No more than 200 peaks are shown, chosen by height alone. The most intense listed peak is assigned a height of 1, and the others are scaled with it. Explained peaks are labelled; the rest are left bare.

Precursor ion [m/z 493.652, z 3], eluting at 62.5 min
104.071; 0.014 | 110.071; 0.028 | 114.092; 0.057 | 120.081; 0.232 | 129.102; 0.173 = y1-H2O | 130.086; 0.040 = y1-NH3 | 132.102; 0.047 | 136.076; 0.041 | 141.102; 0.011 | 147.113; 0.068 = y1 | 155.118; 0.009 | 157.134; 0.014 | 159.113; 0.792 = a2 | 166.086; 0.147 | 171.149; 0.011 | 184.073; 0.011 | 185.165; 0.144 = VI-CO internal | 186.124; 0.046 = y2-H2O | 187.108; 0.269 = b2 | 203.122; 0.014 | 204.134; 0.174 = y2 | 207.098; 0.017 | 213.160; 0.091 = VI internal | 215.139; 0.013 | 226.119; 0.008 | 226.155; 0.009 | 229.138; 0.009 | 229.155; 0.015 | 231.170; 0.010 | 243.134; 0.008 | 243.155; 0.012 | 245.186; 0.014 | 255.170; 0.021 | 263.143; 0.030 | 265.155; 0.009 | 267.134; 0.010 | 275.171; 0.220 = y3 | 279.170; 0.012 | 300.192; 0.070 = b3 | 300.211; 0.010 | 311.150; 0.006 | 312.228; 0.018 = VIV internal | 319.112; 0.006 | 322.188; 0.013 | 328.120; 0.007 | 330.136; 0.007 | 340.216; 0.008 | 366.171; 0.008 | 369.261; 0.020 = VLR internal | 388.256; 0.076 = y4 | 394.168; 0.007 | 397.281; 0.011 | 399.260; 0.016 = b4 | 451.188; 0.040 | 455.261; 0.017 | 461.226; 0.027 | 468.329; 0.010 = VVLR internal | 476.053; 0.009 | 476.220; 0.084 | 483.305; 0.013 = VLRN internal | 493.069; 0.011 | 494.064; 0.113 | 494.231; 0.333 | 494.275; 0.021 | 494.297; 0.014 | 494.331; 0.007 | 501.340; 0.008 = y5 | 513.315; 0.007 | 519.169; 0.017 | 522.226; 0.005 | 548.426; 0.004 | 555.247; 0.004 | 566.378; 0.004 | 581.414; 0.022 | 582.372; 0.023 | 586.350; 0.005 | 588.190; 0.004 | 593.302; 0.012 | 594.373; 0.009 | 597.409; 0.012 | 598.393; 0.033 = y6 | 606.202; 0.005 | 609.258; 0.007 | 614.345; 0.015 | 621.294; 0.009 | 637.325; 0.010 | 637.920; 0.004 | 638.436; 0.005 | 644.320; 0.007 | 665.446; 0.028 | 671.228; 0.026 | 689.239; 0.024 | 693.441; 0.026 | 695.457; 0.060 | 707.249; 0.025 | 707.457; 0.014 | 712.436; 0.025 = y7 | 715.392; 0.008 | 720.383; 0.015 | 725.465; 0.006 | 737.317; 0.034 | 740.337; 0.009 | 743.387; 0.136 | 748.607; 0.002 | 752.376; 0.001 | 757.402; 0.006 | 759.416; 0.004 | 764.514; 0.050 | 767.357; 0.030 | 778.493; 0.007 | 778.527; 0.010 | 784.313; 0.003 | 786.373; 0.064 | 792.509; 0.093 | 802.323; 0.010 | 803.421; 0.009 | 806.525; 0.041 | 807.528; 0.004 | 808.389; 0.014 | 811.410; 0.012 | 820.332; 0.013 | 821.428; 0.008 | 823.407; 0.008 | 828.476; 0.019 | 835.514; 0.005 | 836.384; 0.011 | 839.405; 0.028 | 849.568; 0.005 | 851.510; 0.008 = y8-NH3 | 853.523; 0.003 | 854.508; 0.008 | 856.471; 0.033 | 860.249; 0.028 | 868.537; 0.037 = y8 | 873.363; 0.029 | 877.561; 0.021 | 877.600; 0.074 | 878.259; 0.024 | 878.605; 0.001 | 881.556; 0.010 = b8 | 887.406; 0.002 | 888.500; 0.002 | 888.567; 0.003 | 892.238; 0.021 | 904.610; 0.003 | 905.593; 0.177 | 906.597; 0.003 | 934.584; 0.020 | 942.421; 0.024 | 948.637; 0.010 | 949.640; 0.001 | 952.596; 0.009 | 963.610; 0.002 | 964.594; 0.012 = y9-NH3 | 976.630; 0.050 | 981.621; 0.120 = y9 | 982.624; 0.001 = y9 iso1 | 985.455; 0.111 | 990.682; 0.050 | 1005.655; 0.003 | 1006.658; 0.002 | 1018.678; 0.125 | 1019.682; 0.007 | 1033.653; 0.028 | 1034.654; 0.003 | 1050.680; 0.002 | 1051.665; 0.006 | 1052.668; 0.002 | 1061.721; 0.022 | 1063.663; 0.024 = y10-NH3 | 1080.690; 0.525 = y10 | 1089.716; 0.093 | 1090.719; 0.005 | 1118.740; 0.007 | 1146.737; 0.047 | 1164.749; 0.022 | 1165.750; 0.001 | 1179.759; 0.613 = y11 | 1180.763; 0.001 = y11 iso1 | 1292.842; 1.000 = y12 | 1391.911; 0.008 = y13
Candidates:
* SVIVVLRNPLIAGK, near certain
Modified residues: none | Molecular formula: C68H123N19O17 | Theoretical neutral mass: 1477.9344 Da | Matched intensity: 56% | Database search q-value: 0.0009 | Source protein: Small nuclear ribonucleoprotein Sm D2 (SNRPD2, P62316) | Residues: 105-118 | Organism: Homo sapiens | Neutral mass: 1477.934 Da | Residues whose order the peaks leave open: none

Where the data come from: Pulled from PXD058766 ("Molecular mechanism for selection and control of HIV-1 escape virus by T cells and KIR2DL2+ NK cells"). The study covers Homo sapiens and Human immunodeficiency virus 1. HLA class I-peptide complexes immunoprecipitated with W6/32 from infected cells, acid-eluted, RP-HPLC pre-fractionated into odd/even pools; nanoLC C18 60 min gradient, Q Exactive HF-X DDA, HCD. Recorded for this sample: strain: CD4.221-C*12:02; material: B lymphoblastoid cells; treatment: HIV-1 NL4-3 PolV472A infection; genotype: virus Pol V472A mutant; time: 3 days post infection; extract: HLA class I peptides (W6/32 immunoprecipitation); fraction: even fraction pool. No protease step here; the peptides were measured undigested.